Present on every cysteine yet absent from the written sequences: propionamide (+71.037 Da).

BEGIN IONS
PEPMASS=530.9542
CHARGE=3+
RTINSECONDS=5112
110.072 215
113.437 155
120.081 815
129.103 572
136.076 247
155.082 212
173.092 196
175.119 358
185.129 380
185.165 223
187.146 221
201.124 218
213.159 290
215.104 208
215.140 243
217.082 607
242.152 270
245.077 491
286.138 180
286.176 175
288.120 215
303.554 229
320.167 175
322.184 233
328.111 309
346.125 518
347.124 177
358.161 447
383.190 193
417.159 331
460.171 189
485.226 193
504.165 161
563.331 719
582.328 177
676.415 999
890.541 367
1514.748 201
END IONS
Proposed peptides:
  TQDDIQTILQLFR, 98%
PTMs: none | Elemental formula: C70H115N19O23 | Theoretical neutral mass: 1589.8413 Da | Error: -0.3 ppm | Share of listed intensity explained: 33% | Protein: KN motif and ankyrin repeat domain-containing protein 2 (KANK2, Q1LZH7) | Precursor neutral mass: 1589.841 Da | Residues the ladder does not order: T1-D4, I5-Q6, T7-I8, Q10-L11
Fragment annotation: y1 = 175.119, y2 = 322.184, y4 = 563.331, y5 = 676.415, y7 = 890.541, b4 = 460.171, b3-NH3 = 328.111, immonium F = 120.081

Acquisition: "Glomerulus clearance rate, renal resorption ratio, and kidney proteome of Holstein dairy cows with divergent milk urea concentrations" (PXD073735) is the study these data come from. Origin (species): Bos taurus. Sample conditions: strain: German Holstein; material: kidney cortex and medulla; medium: total mixed ration, 15% crude protein. The proteins underwent trypsin digestion. Run on Q Exactive HF.